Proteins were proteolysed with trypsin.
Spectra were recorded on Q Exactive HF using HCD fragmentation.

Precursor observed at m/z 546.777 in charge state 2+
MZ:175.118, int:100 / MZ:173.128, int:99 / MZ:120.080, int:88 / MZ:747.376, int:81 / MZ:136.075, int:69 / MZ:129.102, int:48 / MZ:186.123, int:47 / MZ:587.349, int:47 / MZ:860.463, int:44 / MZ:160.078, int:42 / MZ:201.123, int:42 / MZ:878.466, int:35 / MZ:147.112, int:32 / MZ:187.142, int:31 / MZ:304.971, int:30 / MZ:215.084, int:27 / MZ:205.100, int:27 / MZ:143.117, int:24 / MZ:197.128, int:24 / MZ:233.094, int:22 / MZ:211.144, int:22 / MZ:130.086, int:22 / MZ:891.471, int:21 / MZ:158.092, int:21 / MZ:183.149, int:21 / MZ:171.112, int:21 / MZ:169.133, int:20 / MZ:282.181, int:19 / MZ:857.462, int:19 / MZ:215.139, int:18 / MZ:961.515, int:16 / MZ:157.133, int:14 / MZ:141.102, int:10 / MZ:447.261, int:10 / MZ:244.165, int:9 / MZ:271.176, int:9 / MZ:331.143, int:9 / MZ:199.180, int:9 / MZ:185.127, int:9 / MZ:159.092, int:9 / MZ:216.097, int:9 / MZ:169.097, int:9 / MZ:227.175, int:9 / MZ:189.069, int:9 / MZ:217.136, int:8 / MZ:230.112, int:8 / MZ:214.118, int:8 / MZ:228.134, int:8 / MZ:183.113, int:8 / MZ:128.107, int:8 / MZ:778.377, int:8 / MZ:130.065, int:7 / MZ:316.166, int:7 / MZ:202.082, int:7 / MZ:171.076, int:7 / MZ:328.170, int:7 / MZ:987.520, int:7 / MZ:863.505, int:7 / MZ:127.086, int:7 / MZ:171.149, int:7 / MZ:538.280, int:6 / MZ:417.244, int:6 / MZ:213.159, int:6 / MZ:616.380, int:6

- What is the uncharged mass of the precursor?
  1091.539 Da [(m/z − 1.00728) × 2].

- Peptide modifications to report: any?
  Yes. Modification(s): carbamidomethylation on C4.

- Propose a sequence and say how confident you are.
  MTIC(+57.02)GILER [high]

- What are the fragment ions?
  y1-NH3 (158.092); y1 (175.118); a2 (205.100); b2-H2O (215.084); b2 (233.094); b3-H2O (328.170); int. IC(+57.02)G (331.143); y3 (417.244); y5 (587.349); y6 (747.376); y7 (860.463); y8 (961.515)

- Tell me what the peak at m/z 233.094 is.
  For m/z 233.094, the assignment is b2: the first 2 residues (MT), charge 1+.

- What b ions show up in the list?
  b2.

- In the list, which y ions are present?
  y1, y3, y5, y6, y7 and y8.

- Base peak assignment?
  The annotation at m/z 175.118 is y1, which stands for the last residue (R), charge 1+.